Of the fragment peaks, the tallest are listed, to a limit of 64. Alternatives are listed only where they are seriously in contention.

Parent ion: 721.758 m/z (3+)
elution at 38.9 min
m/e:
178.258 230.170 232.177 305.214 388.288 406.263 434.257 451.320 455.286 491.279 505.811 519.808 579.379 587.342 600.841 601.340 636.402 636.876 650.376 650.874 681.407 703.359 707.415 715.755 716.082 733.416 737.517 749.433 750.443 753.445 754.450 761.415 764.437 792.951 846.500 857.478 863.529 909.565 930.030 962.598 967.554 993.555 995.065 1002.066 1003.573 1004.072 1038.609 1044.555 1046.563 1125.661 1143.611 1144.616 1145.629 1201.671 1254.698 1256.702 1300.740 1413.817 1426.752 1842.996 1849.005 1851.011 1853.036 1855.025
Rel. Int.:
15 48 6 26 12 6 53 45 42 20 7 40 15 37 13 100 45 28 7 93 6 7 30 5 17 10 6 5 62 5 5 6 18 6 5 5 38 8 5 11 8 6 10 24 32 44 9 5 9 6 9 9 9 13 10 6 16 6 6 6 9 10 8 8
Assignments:
y1	451.320
y2	579.379
y3	636.402
y4	750.443
y5	863.529
y6	962.598
y7	1125.661
y8	1254.698
y10	1426.752
b1	737.517
b3	909.565
b3++	455.286
b4	1038.609
b4++	519.808
b5	1201.671
b5++	601.340
b6	1300.740
b6++	650.874
b7	1413.817
b7++	707.415
b8++	764.437
b9++	792.951
y4-NH3	733.416
y5-NH3	846.500
precursor-H2O+++	715.755
precursor-NH3+++	716.082
cleaved tag	305.214
Top hit: [TMTpro]-K[TMTpro]GDEYVINGQK[TMTpro] (confidence 0.99)
Share of listed intensity explained: 57%; Backbone bonds with an ion: 9 of 10; Protein: Medium-chain specific acyl-CoA dehydrogenase, mitochondrial (Acadm, P45952); Species: Mus musculus

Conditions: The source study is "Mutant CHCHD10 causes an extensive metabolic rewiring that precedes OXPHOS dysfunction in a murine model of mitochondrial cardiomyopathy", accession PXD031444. The sample originates from Mus musculus. Proteolytic enzyme: trypsin. The fragmentation method was HCD, and the measurements were made on Orbitrap Fusion Lumos.